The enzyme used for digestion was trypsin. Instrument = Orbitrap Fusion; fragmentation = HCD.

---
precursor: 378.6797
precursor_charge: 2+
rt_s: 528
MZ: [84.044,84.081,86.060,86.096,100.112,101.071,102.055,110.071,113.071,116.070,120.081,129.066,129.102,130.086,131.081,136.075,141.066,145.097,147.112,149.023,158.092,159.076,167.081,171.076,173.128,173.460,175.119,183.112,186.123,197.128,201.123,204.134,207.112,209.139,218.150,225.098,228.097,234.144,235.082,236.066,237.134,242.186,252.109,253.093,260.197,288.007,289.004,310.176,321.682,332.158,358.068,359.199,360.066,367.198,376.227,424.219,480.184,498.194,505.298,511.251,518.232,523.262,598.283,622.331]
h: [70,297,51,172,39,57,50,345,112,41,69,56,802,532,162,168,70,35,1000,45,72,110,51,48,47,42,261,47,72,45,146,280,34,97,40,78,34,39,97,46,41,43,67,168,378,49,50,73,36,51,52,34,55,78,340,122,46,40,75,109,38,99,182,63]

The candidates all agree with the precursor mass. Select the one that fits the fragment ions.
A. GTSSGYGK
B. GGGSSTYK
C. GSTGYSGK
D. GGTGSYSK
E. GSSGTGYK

GTSSGYGK, option A. Ion types: b and y; matched: 7 for A, 2 for B, 3 for C, 2 for D and 3 for E.

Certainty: near certain
Assignments: 84.081 = imm. K-NH3; 129.102 = y1-H2O; 130.086 = y1-NH3; 131.081 = a2; 136.075 = imm. Y; 141.066 = b2-H2O; 147.112 = y1; 159.076 = b2; 186.123 = y2-H2O; 204.134 = y2; 228.097 = b3-H2O; 367.198 = y3; 424.219 = y4; 511.251 = y5; 598.283 = y6